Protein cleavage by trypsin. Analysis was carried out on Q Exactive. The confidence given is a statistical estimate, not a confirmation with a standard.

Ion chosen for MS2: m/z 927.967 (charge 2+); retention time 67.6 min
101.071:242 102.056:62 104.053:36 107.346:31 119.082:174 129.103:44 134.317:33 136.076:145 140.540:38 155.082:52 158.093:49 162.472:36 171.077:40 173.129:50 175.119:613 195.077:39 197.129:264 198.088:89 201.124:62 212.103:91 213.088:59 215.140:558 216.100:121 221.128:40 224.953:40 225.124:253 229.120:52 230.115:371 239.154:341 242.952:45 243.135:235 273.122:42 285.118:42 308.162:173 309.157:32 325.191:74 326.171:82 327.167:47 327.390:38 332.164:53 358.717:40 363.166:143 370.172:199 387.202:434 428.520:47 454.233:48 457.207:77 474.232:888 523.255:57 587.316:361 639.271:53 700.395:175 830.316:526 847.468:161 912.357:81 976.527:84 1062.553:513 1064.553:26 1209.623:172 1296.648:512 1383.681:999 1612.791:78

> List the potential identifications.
{"ELTQSSFSQFLLSPDR": "secure, 99%"}

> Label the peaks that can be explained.
mz,ion
1383.681,y12+
474.232,y4+
175.119,y1+
215.140,a2+
1062.553,y9+
1296.648,y11+
387.202,y3+
230.115,int(TQ)
587.316,y5+
225.124,b2-H2O+
101.071,immonium Q
243.135,b2+
370.172,y3-NH3+
700.395,y6+
1209.623,y10+
847.468,y7+
363.166,int(FSQ)
216.100,int(QS)
212.103,int(TQ-H2O)
198.088,int(QS-H2O)
326.171,b3-H2O+
1612.791,y14+
457.207,y4-NH3+
201.124,int(LS)
102.056,a1+
213.088,int(PD)
173.129,int(LS-CO)
158.093,y1-NH3+
454.233,b4-H2O+
273.122,y2-NH3+